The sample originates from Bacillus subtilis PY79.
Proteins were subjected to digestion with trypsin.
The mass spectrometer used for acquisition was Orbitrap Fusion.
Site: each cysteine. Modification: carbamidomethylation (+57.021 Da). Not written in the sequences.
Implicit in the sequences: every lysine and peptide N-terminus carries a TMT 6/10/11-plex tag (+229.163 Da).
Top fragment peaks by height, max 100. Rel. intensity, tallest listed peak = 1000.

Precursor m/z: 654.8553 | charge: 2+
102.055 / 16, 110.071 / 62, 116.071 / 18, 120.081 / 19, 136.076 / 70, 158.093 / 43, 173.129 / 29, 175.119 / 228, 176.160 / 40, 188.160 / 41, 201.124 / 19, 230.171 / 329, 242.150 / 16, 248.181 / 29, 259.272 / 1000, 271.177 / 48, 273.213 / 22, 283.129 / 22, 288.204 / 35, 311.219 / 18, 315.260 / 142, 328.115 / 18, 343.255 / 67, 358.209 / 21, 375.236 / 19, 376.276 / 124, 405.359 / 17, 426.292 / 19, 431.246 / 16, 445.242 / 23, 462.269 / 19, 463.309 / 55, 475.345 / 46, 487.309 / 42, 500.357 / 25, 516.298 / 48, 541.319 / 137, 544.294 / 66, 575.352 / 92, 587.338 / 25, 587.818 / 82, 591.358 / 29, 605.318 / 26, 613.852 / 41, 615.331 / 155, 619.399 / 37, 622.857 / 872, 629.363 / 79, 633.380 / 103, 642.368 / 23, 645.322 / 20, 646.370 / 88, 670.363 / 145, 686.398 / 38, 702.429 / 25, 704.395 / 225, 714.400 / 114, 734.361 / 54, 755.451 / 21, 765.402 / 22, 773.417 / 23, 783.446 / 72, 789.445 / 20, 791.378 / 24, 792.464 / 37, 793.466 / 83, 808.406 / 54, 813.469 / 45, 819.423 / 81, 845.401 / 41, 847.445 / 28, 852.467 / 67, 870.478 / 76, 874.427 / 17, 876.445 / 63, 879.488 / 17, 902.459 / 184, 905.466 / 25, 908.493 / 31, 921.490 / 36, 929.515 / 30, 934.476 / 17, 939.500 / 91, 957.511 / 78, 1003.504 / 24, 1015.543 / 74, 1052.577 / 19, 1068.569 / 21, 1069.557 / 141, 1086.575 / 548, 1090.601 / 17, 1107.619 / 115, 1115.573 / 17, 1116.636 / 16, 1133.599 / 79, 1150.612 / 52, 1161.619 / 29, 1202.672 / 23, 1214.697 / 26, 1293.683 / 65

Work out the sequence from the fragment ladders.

Precursor m/z = 654.8553, charge = 2+, neutral mass = 1307.696 Da.

With water plus a proton (19.018) as the starting point, the y ladder from the C-terminus reads:
y1 175.119: +156.101 = R
y2 288.204: +113.085 = L/I
y3 375.236: +87.032 = S
y4 462.269: +87.033 = S
y5 575.352: +113.083 = L/I
y6 704.395: +129.043 = E
y7 819.423: +115.028 = D
Delta (MH+ - last y): 489.28 = a gap consistent with L/I + M(+15.99), or P + Y, after taking off the terminal +229.16

b-ion ladder, read starting at the N-terminus, from a single proton (1.007):
b1 343.255: +342.248 = L/I with the terminal +229.16
b3 605.318: +262.063 = a gap consistent with D + M(+15.99), or M + M
b4 734.361: +129.043 = E
b5 847.445: +113.084 = L/I
b6 934.476: +87.031 = S
Final b -> MH+ less water: 356.22 = an unassigned stretch

Joining the ladders at b 343.255 and y 819.423: 147.03 = M(+15.99)

Matched peptide: LM[+15.9949]DELSSIR. Calculated mass: 1307.696 Da. Caveat: nothing in these steps tells L from I.

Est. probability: 99%
Peaks accounted for: y1 +R = 175.119, y2 +I = 288.204, y3 +S = 375.236, y4 +S = 462.269, y5 +L = 575.352, y6 +E = 704.395, y7 +D = 819.423, b1 +L = 343.255, b3 +M[+15.9949]D = 605.318, b4 +E = 734.361, b5 +L = 847.445, b6 +S = 934.476, y1-NH3 = 158.093, y2-NH3 = 271.177, y3-NH3 = 358.209, y4-NH3 = 445.242, y8-CH4SO = 902.459, b2-CH4SO = 426.292, b3-CH4SO = 541.319, b4-CH4SO = 670.363, b5-CH4SO = 783.446, b6-CH4SO = 870.478, b7-CH4SO = 957.511, b7-H2O = 1003.504, a1 = 315.260, precursor-CH4SO++ = 622.857, imm. E = 102.055, tag ion = 230.171
Likely also present: AGGEAVVVQGDVTKEEDVK, charge 4, m/z 655.12; its peaks: y1 = 376.276, y2 = 475.345, b4 = 544.294, b5 = 615.331, b6 = 714.400, b7 = 813.469